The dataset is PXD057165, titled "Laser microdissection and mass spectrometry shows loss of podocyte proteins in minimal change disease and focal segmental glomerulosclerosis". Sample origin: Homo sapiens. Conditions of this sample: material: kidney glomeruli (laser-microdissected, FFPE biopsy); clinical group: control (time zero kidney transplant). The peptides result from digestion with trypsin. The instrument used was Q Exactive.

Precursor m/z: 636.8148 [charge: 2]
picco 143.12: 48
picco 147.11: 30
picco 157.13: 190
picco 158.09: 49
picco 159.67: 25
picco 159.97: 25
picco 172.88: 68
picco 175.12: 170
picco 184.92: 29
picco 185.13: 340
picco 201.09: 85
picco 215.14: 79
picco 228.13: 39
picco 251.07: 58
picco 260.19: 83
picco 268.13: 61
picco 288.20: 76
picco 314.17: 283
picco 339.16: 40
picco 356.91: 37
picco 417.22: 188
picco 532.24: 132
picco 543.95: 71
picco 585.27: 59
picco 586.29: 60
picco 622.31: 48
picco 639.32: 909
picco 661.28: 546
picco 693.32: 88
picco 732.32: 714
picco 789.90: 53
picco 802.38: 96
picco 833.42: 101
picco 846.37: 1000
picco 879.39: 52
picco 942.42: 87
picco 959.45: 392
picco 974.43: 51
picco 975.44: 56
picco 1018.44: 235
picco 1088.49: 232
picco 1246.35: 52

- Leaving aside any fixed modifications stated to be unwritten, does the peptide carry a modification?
  Negative.

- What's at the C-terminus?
  The residue is arginine (R).

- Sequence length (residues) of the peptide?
  The peptide is 11 residues long.

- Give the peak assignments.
  y1 at 175.12; y3 at 417.22; y4 at 532.24; y5 at 661.28; y6 at 732.32; y7 at 846.37; y8 at 959.45; y9 at 1088.49; b2 at 185.13; b3 at 314.17; y1-NH3 at 158.09; y8-NH3 at 942.42; a2 at 157.13; internal AE at 201.09; internal LN at 228.13

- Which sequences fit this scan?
  LAELNAEDQNR
Certainty: confident
Not ruled out: n/a